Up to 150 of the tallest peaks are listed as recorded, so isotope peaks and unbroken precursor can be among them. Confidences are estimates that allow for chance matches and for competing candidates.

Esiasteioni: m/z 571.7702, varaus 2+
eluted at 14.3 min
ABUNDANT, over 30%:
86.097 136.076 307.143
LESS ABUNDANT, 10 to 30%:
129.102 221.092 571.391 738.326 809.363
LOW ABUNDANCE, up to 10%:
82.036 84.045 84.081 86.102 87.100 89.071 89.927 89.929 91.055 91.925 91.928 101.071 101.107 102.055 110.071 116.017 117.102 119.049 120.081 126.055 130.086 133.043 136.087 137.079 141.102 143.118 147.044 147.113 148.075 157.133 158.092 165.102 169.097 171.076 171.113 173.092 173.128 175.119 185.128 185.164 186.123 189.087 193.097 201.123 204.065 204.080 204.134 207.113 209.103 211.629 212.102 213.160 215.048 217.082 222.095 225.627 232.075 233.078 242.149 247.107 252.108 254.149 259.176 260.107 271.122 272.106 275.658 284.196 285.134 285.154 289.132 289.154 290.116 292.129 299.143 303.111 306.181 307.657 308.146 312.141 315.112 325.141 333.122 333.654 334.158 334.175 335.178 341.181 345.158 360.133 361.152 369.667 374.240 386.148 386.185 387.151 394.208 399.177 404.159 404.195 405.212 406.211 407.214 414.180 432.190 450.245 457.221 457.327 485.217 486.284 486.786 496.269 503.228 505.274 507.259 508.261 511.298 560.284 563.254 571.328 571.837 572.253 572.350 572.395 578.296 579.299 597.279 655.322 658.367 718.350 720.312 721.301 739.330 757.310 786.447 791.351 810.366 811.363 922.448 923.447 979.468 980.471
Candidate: YGIAC(+57.02)ATVC(+57.02)K [99%]
Mods: carbamidomethylation on C5 and carbamidomethylation on C9
Chemical formula: C48H79N13O15S2
Calculated mass: 1141.5260 Da
Mass error: -0.1 ppm
Share of listed intensity explained: 78%
Bonds covered: 9 of 9
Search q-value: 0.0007
Species: Coprothermobacter proteolyticus
Order taken from the database: none
Interpreted peaks: immonium K-NH3 (84.081) | immonium L/I (86.097) | immonium L/I isotope (87.100) | immonium K (101.107) | y1-H2O (129.102) | y1-NH3 (130.086) | immonium C(cam) (133.043) | immonium Y (136.076) | immonium Y isotope (137.079) | int GI-CO (143.118) | y1 (147.113) | int IA-CO (157.133) | int GI (171.113) | int AT (173.092) | int TV-CO (173.128) | int IA (185.128) | a2 (193.097) | int TV (201.123) | int AC(+57.02)-CO (204.080) | b2 (221.092) | b2 isotope (222.095) | int AC(+57.02) (232.075) | int AC(+57.02) isotope (233.078) | int GIA (242.149) | int VC(+57.02) (260.107) | y2-H2O (289.132) | y2-NH3 (290.116) | int AC(+57.02)A (303.111) | a3 (306.181) | y2 (307.143) | y2 isotope (308.146) | int C(+57.02)AT-H2O (315.112) | int C(+57.02)AT (333.122) | b3 (334.175) | b3 isotope (335.178) | int IAC(+57.02) (345.158) | y6-NH3 2+ (361.152) | y6 2+ (369.667) | int AC(+57.02)AT (404.159) | b4 (405.212) | y3 (406.211) | y3 isotope (407.214) | int C(+57.02)ATV (432.190) | y4 (507.259) | y4 isotope (508.261) | y5-H2O (560.284) | prec-NH3 2+ (563.254) | y5 (578.296) | y5 isotope (579.299) | y6-H2O (720.312) | y6-NH3 (721.301) | y6 (738.326) | y6 isotope (739.330) | y7-H2O (791.351) | y7 (809.363) | y7 isotope (810.366) | y7 2nd isotope (811.363) | y8 (922.448) | y8 isotope (923.447) | y9 (979.468) | y9 isotope (980.471)

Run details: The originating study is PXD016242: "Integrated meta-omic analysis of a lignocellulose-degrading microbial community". Sample conditions: organism: SEM1b microbial consortium (Ruminiclostridium thermocellum, Coprothermobacter proteolyticus, Methanothermobacter thermautotrophicus and others); material: cells from culture; medium: spruce cellulose medium; time: 13 h. The proteins underwent trypsin digestion. Acquisition: HCD on Q Exactive.